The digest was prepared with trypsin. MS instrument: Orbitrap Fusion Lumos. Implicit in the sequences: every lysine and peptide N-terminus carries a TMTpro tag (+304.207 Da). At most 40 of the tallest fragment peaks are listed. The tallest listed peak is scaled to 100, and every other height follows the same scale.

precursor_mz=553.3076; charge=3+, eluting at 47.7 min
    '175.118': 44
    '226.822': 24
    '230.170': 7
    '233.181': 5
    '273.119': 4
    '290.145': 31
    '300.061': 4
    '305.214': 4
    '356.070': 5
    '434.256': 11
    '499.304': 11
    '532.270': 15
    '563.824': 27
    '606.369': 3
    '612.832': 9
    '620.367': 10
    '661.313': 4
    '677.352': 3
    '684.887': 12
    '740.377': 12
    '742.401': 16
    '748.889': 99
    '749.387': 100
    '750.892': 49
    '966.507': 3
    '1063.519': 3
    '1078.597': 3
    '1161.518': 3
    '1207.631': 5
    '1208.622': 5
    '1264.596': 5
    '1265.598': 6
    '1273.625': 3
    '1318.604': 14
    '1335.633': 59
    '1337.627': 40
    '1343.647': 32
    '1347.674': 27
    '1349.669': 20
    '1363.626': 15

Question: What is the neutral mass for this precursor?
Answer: 1656.901 Da, i.e. (m/z − 1.00728) × 3.

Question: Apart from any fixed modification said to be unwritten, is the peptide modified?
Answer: No.

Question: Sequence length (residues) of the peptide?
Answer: Residue count: 8.

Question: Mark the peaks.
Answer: 175.12 -> y1+ +R | 290.15 -> y2+ +D | 532.27 -> y4+ +LE | 661.31 -> y5+ +E | 612.83 -> y7++ +MK | 434.26 -> b1+ +E | 499.30 -> b3++ +MK | 563.82 -> b4++ +E | 620.37 -> b5++ +L | 684.89 -> b6++ +E | 742.40 -> b7++ +D | 273.12 -> y2-NH3+ | 1207.63 -> y7-NH3+ | 305.21 -> whole tag

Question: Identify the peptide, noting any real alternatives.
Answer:
1. EMKELEDR (confidence 99%)